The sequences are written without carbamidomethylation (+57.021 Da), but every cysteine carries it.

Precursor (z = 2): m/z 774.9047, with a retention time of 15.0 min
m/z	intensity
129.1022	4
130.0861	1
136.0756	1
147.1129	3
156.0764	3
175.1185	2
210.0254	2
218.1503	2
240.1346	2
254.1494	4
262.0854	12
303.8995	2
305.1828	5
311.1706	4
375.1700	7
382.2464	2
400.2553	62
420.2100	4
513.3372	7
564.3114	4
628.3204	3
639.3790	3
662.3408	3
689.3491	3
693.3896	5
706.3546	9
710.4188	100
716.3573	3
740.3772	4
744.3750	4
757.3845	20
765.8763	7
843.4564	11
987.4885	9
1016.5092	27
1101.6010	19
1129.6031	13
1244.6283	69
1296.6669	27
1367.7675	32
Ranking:
1. GSLYERPVNIDSAK, probability 90%
Modifications: none; Formula: C67H109N19O23; Intensity explained: 35%; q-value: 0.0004; Protein match: Arginine deiminase (PPAR00522_LOCUS5458, A0A7S0UQV8); Precursor neutral mass: 1547.795 Da; Residues the ladder does not order: G1-R6, P7-N9
Interpreted peaks:
129.1022	4	y1-H2O
130.0861	1	y1-NH3
136.0756	1	immonium Y
147.1129	3	y1
156.0764	3	none
175.1185	2	none
210.0254	2	none
218.1503	2	y2
240.1346	2	b3-H2O
254.1494	4	none
262.0854	12	none
303.8995	2	none
305.1828	5	y3
311.1706	4	internal PVN
375.1700	7	none
382.2464	2	none
400.2553	62	none
420.2100	4	y4
513.3372	7	none
564.3114	4	none
628.3204	3	none
639.3790	3	none
662.3408	3	none
689.3491	3	none
693.3896	5	none
706.3546	9	b6
710.4188	100	none
716.3573	3	none
740.3772	4	none
744.3750	4	none
757.3845	20	none
765.8763	7	none
843.4564	11	y8
987.4885	9	none
1016.5092	27	b9
1101.6010	19	a10
1129.6031	13	b10
1244.6283	69	b11
1296.6669	27	none
1367.7675	32	none

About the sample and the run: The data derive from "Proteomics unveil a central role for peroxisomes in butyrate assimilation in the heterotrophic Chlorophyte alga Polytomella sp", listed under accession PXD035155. organism=Polytomella sp. SAG 198.80. Conditions of this sample: strain: SAG 198.80; material: cells; medium: HBP medium with butyrate (1 gC/L); time: exponential growth phase. Peptides were produced with trypsin as the protease. Acquisition instrument: Q Exactive HF.